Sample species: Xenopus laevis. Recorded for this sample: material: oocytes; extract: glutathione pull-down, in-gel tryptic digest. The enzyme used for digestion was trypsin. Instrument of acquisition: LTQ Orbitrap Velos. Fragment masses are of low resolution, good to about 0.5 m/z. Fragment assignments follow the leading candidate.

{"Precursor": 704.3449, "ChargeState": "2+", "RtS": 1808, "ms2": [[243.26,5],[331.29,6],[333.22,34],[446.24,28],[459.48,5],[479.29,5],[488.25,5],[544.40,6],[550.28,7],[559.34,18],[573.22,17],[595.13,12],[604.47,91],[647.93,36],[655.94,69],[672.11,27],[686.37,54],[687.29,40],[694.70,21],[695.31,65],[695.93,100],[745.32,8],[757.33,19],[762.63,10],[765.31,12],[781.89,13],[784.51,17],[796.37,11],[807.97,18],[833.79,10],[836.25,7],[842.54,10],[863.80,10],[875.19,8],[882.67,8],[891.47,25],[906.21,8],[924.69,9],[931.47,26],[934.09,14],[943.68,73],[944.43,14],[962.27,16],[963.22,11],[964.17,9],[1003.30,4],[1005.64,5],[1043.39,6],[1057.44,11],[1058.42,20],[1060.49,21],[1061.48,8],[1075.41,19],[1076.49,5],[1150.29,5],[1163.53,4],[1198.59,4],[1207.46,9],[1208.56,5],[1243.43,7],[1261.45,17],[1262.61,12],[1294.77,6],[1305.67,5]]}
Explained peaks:
333.22	y2
446.24	y3
559.34	y4
573.22	b5-H2O
604.47	y9^2+
647.93	y10^2+
695.31	p-H2O^2+
931.47	y7
962.27	b8
963.22	b8 13C
1043.39	y8-NH3
1057.44	b9-H2O
1058.42	b9-NH3
1060.49	y8
1061.48	y8 13C
1075.41	b9
1076.49	b9 13C
1207.46	y9
1208.56	y9 13C
1243.43	b10-H2O
1261.45	b10
1262.61	b10 13C
Possible sequences:
  LSM(+15.99)ENEELLWK	near certain, 99%
Modified residues: oxidation on M3 | Error: +0.1 ppm | Bond coverage: 8 of 10 | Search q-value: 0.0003 | Stretches of unproven order: N5-E7